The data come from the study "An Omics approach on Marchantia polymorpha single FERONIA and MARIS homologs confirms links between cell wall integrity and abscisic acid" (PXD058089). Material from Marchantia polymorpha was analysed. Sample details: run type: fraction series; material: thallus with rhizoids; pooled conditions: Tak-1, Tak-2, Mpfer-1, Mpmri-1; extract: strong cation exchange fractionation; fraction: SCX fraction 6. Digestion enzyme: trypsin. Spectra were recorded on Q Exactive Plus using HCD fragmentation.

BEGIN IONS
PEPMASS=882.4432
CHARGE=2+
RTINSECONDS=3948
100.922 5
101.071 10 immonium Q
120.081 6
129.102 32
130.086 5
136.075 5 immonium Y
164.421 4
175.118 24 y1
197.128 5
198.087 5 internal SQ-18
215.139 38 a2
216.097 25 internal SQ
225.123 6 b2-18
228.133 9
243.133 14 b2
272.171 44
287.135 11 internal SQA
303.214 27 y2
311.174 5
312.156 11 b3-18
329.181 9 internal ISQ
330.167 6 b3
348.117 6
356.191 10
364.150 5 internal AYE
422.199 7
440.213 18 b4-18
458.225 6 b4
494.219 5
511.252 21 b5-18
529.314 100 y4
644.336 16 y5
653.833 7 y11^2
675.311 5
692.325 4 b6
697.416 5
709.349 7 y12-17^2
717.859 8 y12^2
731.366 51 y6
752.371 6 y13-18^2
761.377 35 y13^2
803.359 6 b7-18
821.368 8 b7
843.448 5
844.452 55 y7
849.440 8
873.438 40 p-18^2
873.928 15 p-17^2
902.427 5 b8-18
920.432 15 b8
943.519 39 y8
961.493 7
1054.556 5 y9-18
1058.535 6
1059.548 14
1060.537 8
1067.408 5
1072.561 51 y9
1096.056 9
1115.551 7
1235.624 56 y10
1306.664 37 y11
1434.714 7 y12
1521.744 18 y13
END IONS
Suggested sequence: EISQAYEVLSDPEKR, confident
PTMs: none | Formula: C76H122N20O28 | Error: -1.1 ppm | Source protein: Uncharacterized protein (Mp_5g00390, A0AAF6BDF6) | Position in protein: 53-67 | Organism: Marchantia polymorpha